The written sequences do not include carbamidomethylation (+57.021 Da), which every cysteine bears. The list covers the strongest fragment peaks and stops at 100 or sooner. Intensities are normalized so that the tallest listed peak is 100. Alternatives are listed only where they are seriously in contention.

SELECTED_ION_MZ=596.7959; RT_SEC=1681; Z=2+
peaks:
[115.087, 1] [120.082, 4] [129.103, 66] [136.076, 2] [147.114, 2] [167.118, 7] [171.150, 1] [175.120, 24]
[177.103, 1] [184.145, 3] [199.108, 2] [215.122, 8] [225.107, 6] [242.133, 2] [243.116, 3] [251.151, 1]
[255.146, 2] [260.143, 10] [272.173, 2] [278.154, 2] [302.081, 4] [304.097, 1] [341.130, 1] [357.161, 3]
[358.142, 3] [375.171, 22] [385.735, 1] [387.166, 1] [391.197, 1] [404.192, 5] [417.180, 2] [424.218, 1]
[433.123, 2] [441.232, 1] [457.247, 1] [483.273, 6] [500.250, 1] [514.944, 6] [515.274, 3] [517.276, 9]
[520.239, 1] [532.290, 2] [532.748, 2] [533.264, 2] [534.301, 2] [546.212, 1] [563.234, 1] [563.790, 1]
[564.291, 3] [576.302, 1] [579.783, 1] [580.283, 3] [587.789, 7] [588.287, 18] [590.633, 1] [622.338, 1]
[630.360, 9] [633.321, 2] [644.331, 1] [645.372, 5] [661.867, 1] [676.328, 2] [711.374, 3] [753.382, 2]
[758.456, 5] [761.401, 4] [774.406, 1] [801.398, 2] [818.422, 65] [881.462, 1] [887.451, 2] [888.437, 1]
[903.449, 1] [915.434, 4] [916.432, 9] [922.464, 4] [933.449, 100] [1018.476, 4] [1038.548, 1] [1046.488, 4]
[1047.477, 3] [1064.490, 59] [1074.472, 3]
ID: KMN[Deamidated]GMLLNDR (prob. 99%)
Modifications: deamidation on N3; Monoisotopic mass: 1191.5740 Da; Precursor error: +2.7 ppm; Cleavages seen: 9 of 9; Neutral mass: 1191.577 Da; Order not shown by the fragments: none
Fragment matches:
ion	m/z
y1	175.120
b2-18	242.133
b2-17	243.116
b2	260.143
int(MN[Deamidated]G)	304.097
b3-18	357.161
b3-17	358.142
b3	375.171
y3-17	387.166
y3	404.192
int(N[Deamidated]GML)	417.180
y4-17	500.250
y4	517.276
y9^2	532.748
b5-17	546.212
b5	563.234
p-18^2	587.789
p-17^2	588.287
y5	630.360
y6	761.401
y7-17	801.398
y7	818.422
b8	903.449
y8-18	915.434
y8-17	916.432
y8	933.449
b9	1018.476
y9-18	1046.488
y9	1064.490

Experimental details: The sample was taken from Homo sapiens. Fragmented using HCD.